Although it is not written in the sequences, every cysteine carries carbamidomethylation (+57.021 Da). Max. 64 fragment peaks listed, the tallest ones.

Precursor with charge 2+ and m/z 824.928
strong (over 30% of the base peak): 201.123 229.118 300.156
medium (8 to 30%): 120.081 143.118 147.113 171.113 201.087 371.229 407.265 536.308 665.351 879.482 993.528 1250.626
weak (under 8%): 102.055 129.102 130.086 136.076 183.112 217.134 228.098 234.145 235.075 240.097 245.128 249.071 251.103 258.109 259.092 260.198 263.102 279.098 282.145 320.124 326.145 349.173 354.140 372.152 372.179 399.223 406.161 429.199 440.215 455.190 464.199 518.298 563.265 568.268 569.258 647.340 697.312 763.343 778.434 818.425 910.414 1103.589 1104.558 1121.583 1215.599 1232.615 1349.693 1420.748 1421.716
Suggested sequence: VEAVEQNTLQ[+0.9840]EFLK, confident
Formula: C73H117N17O26
Bond coverage: 12 of 13
Protein match: SH3 domain-binding glutamic acid-rich-like protein 3 (SH3BGRL3, Q9H299)
Position in protein: 78-91
Protein's organism: Homo sapiens
Order taken from the database: V1-E2
Labelled peaks: 102.06: imm. E; 120.08: imm. F; 129.10: y1-H2O+; 130.09: y1-NH3+; 143.12: int(AV-CO); 147.11: y1+; 171.11: int(AV); 201.09: int(EA); 201.12: a2+; 229.12: b2+; 240.10: int(EQ-H2O); 258.11: int(EQ); 259.09: int(Q[+0.9840]E); 260.20: y2+; 282.15: b3-H2O+; 300.16: b3+; 354.14: int(EQN-H2O); 371.23: a4+; 372.15: int(EQN); 372.18: int(LQ[+0.9840]E); 399.22: b4+; 406.16: int(Q[+0.9840]EF); 407.27: y3+; 429.20: int(EAVE); 518.30: y4-H2O+; 536.31: y4+; 647.34: y5-H2O+; 665.35: y5+; 778.43: y6+; 879.48: y7+; 993.53: y8+; 1104.56: y9-NH3+; 1121.58: y9+; 1232.62: y10-H2O+; 1250.63: y10+; 1349.69: y11+

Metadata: The sample was obtained from Homo sapiens. Conditions of this sample: clinical group: histologically normal; time: adult; material: esophagus; extract: basic reversed-phase peptide fractionation; method: basic reversed-phase fractionation, LTQ Orbitrap Velos; fraction: 10. Which fragmentation method? HCD.